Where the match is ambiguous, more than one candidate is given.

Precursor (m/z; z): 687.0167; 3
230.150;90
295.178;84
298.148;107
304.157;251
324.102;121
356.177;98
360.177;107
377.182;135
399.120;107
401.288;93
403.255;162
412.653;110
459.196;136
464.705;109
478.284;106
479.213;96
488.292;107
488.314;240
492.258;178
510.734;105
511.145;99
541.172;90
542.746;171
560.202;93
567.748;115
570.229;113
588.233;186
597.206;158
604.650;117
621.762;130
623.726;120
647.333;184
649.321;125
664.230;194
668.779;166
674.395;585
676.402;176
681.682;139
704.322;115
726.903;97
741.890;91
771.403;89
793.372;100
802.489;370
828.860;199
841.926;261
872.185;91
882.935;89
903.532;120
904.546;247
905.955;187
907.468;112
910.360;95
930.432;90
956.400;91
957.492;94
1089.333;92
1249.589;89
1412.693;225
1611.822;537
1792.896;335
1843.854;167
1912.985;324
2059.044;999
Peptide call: FTQAAKDYC[Carbamidomethyl]ATKWSILR
Confidence: 99%
Calculated monoisotopic mass: 2058.0357 Da; Precursor mass error: -3.6 ppm; Explained intensity: 38%; Bond coverage: 9 of 16; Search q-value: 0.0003; Observed mass: 2058.028 Da; Order not fixed by the main ion series: F1-T2, A5-K6, D7-A10, I15-R17
Fragment matches: 377.182 is b3, 401.288 is y3, 488.314 is y4, 674.395 is y5, 802.489 is y6, 841.926 is y14^2+, 903.532 is y7, 905.955 is y15^2+, 1412.693 is y11, 1611.822 is y13, 1792.896 is y15-H2O, 2059.044 is precursor

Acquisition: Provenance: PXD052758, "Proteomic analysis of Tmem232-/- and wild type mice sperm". The sample originates from Mus musculus. Recorded for this sample: material: sperm from caudal epididymis; time: 8 weeks old; multiplexed genotypes: Tmem232 knockout and wild type. The proteins underwent trypsin digestion. Note that the instrument was timsTOF Pro. Processing: isotope clusters collapsed and converted to charge 1; other peaks left as measured.